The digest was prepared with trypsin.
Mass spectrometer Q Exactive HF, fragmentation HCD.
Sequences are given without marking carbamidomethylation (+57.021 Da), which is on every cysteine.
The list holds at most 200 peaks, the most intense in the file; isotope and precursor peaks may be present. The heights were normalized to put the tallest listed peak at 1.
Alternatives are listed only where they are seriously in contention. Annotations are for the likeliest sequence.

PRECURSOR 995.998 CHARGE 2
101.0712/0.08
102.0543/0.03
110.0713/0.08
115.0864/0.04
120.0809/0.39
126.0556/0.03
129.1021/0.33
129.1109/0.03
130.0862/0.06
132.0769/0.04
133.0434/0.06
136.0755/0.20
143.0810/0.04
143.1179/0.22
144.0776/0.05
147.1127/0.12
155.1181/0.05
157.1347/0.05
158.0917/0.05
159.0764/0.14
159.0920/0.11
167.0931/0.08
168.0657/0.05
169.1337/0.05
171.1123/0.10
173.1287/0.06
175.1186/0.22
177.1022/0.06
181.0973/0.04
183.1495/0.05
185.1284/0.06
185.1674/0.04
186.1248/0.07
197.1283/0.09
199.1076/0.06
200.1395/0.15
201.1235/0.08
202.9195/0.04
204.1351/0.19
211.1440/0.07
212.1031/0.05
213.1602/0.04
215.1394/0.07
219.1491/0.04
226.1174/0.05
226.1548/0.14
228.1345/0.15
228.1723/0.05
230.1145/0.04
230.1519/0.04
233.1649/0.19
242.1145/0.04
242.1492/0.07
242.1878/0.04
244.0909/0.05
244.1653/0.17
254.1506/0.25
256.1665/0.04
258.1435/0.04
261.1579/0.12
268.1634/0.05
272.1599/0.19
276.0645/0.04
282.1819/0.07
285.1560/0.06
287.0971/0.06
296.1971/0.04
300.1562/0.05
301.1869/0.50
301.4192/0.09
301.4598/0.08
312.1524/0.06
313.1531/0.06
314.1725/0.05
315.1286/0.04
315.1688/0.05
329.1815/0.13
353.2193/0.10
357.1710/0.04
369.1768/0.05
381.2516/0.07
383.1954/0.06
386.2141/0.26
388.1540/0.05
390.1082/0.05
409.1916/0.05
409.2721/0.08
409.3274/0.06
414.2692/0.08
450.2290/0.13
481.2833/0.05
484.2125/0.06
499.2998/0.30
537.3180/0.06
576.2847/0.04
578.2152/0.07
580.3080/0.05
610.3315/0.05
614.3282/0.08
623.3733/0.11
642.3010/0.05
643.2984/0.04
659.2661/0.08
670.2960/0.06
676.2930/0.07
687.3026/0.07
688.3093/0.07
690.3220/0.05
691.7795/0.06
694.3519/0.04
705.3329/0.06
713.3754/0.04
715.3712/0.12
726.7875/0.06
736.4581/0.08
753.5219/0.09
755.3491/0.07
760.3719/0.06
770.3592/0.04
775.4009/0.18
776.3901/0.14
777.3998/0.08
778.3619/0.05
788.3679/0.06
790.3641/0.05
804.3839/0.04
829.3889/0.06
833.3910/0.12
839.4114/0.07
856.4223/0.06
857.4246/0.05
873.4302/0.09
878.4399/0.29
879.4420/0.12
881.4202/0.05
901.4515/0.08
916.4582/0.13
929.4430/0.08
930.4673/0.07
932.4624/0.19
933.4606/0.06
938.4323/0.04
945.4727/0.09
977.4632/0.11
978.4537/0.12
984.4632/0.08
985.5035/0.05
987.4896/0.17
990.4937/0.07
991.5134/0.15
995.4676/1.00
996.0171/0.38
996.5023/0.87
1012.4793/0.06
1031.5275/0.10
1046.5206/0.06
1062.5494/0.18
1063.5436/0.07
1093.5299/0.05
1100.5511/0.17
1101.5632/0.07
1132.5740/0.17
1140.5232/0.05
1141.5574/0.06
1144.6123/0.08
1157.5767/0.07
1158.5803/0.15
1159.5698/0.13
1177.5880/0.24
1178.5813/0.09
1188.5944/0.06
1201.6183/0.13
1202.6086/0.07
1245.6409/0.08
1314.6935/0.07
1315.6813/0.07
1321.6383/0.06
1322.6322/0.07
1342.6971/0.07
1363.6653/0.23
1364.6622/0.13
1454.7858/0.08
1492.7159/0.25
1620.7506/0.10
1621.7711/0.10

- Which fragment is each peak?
  y1 +R = 175.1186, y3 +PN = 386.2141, y4 +L = 499.2998, y5 +D = 614.3282, y6 +T = 715.3712, y7 +Y = 878.4399, y8 +L = 991.5134, y9 +A = 1062.5494, y10 +D = 1177.5880, y11 +W = 1363.6653, y13 +QE = 1620.7506, b2 +GL = 171.1123, b3 +T = 272.1599, b8 = 929.4430, b13 = 1492.7159, y1-NH3 = 158.0917, b3-H2O = 254.1506, b4-H2O = 353.2193, b5-H2O = 481.2833, a2 = 143.1179, a3 = 244.1653, precursor-NH3 2+ = 987.4896, int. DAL = 300.1562, int. TVQ = 329.1815, imm Q = 101.0712, imm E = 102.0543, imm Y = 136.0755, imm W = 159.0920, y7 isotope = 879.4420, y9 isotope = 1063.5436, y10 isotope = 1178.5813, y11 isotope = 1364.6622

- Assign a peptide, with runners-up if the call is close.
  1. GLTVQEWDALYTDLPNR [high]

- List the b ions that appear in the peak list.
  b2, b3, b8 and b13.

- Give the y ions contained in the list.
  y1, y3, y4, y5, y6, y7, y8, y9, y10, y11 and y13.

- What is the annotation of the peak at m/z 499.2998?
  It is y4 at m/z 499.2998: the last 4 residues (LPNR), charge 1+.

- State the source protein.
  Phosphoacetylglucosamine mutase (PGM3, A0A9L0T763), residues 462 to 478 (shared; other genes: 1).